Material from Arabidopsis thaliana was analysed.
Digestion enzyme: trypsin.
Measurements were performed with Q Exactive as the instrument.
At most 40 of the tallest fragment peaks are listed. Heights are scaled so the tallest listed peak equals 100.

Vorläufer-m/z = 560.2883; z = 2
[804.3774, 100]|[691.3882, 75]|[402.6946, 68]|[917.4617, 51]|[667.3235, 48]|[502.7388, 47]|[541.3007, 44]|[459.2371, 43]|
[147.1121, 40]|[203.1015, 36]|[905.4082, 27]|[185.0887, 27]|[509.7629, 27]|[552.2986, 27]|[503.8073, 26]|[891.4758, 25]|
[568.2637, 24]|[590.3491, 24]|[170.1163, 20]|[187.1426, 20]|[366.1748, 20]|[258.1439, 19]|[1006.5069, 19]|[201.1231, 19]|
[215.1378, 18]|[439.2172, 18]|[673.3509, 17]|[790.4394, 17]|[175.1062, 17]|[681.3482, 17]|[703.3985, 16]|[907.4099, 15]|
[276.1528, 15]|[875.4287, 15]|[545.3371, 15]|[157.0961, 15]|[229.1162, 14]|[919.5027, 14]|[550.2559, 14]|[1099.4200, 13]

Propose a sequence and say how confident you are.
TTLHDLYEK [99%]

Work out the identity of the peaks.
147.1121 y1, 175.1062 a2, 185.0887 b2-H2O, 187.1426 internal TL-CO, 201.1231 internal DL-CO, 203.1015 b2, 215.1378 internal TL, 229.1162 internal DL, 258.1439 y2-H2O, 276.1528 y2, 366.1748 internal LHD, 402.6946 y6++, 439.2172 y3, 459.2371 y7++, 509.7629 y8++, 550.2559 b5-H2O, 552.2986 y4, 568.2637 b5, 667.3235 y5, 681.3482 b6, 804.3774 y6, 917.4617 y7

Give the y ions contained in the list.
y1, y2, y3, y4, y5, y6, y7 and y8.